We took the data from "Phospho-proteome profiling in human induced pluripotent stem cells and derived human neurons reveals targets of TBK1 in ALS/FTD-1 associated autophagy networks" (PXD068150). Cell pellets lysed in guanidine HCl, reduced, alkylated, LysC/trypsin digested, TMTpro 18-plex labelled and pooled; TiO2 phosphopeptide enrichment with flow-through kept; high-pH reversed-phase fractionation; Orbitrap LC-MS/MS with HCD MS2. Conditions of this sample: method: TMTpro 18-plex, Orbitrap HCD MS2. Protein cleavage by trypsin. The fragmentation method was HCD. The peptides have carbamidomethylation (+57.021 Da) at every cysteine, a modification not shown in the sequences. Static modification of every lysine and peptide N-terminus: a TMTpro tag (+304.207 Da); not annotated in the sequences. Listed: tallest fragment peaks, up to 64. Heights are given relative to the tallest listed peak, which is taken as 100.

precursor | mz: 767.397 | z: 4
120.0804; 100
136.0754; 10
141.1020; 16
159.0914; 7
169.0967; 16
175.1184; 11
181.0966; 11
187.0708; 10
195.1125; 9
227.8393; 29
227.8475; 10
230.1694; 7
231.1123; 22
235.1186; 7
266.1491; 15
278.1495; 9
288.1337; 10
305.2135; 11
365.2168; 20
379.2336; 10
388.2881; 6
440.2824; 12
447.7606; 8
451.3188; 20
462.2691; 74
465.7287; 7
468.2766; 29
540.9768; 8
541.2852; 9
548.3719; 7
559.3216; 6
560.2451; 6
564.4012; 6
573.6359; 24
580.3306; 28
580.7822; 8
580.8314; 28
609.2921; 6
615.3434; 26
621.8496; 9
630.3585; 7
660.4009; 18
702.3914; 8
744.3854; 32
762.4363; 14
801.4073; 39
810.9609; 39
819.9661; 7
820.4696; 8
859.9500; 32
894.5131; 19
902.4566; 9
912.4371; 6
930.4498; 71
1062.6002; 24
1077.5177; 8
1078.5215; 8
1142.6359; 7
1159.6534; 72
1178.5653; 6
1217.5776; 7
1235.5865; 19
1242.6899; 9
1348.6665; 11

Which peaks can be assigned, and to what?
F immonium 120.0804, Y immonium 136.0754, internal PA-CO 141.1020, internal PA 169.0967, y1 175.1184, internal EG 187.0708, internal PP 195.1125, internal PH 235.1186, internal PPA 266.1491, whole tag 305.2135, internal GLPP 365.2168, internal LPPA 379.2336, a1 440.2824, y8²⁺ 447.7606, b1 468.2766, y15³⁺ 541.2852, internal PPALT(+79.97) 560.2451, y16³⁺ 573.6359, y11²⁺ 580.3306, y11²⁺ isotope 580.8314, b2 615.3434, y12-H3PO4²⁺ 621.8496, y6 660.4009, b3 744.3854, y15-H3PO4²⁺ 762.4363, b4 801.4073, y16-H3PO4²⁺ 810.9609, y16²⁺ 859.9500, y8 894.5131, a5 902.4566, b5-H2O 912.4371, b5 930.4498, y10 1062.6002, b6 1077.5177, b6 isotope 1078.5215, y11-NH3 1142.6359, y11 1159.6534, b7 1178.5653, b8-H2O 1217.5776, b8 1235.5865, y12-H3PO4 1242.6899, b9 1348.6665

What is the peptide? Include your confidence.
1. YFEGEFTGLPPALT(+79.97)PPAPHSLLTAR	99%

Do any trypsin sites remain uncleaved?
It has none.

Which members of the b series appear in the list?
b1, b2, b3, b4, b5, b6, b7, b8 and b9.

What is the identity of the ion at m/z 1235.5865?
m/z 1235.5865: b8, the first 8 residues (YFEGEFTG), charge 1+.

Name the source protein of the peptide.
Serine/threonine-protein kinase N3 (PKN3, Q6P5Z2), residues 847 to 871.